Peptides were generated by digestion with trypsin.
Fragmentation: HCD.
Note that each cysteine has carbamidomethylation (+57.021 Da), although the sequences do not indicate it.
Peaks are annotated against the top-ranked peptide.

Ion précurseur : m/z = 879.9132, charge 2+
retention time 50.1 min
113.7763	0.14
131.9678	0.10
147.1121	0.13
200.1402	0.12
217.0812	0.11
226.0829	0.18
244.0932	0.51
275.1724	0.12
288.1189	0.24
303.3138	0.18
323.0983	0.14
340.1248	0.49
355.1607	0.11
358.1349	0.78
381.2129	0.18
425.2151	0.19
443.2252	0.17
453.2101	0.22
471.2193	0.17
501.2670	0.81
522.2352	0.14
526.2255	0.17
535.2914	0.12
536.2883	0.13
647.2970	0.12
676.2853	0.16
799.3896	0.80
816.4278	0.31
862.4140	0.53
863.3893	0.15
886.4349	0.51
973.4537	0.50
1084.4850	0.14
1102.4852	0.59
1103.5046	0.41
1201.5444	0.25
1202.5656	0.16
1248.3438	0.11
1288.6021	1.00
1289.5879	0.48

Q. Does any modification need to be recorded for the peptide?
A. No, nothing to report.

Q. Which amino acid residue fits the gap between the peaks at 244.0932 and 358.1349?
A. Between the peaks lies a gap of 114.0417, matching asparagine (N), for which the residue mass is 114.0429.

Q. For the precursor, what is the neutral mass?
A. The expression (m/z − 1.00728) × 2 evaluates to 1757.812 Da.

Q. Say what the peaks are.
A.
ion	m/z
y1	147.1121
y2	275.1724
y4	501.2670
y7	799.3896
y8	886.4349
y9	973.4537
y10	1102.4852
y12	1288.6021
b2	244.0932
b3	358.1349
b4	471.2193
y10-H2O	1084.4850
b2-H2O	226.0829
b3-H2O	340.1248
b4-H2O	453.2101
a4	443.2252
int(ES)	217.0812
int(PEQ)	355.1607

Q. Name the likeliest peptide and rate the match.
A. ENNISVESSPSNPEQK
Probability: 99%
Other candidates: none close

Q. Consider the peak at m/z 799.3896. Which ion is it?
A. m/z 799.3896 represents y7, namely the last 7 residues (PSNPEQK), charge 1+.

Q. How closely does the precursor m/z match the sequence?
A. theoretical_mz=879.9107; error=+2.9 ppm.